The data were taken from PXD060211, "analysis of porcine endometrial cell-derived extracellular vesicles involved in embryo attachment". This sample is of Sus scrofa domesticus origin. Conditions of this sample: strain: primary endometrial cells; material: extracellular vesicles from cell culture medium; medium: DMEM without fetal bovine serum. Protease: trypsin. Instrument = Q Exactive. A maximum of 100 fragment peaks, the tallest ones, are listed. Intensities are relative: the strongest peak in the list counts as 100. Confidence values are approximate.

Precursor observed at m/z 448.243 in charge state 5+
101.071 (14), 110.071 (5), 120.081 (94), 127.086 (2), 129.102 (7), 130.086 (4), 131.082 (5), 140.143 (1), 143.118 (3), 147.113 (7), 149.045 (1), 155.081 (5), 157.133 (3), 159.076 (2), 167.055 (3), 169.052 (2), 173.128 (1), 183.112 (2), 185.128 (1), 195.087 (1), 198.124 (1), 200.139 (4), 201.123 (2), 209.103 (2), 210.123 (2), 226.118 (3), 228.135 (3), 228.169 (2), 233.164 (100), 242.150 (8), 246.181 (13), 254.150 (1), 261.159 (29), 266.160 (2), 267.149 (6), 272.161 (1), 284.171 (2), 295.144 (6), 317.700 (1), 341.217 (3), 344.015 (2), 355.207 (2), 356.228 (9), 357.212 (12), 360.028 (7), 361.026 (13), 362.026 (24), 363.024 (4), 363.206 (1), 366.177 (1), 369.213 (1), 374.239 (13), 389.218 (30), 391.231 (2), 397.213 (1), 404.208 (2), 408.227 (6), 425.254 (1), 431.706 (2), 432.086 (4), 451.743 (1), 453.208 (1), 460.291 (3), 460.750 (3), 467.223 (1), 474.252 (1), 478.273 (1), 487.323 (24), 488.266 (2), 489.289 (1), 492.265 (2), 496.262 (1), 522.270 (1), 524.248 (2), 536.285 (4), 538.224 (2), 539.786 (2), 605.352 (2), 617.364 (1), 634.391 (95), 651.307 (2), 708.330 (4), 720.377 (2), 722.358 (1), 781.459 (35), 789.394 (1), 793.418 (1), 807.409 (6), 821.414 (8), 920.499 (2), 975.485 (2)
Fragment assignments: 821.414 = b8 | 147.113 = y1 | 129.102 = y1-H2O | 807.409 = y7 | 267.149 = y2-NH3 | 110.071 = imm(H) | 708.330 = b7 | 200.139 = a3 | 130.086 = y1-NH3 | 228.135 = b3 | 143.118 = a2 | 460.750 = y8²⁺ | 975.485 = b10 | 720.377 = y6 | 404.208 = y7²⁺ | 284.171 = y2 | 920.499 = y8 | 355.207 = y3 | 605.352 = y5 | 539.786 = y10²⁺ | 492.265 = y4 | 210.123 = b3-H2O | 266.160 = y2-H2O | 789.394 = y7-H2O | 496.262 = y9²⁺ | 793.418 = a8 | 451.743 = y8-H2O²⁺ | 478.273 = b5
Plausible peptides:
- AVGHLDDLPGALSALSDLHAHK (0.90)
Modifications: none | Share of listed intensity explained: 13% | Bond coverage: 15 of 21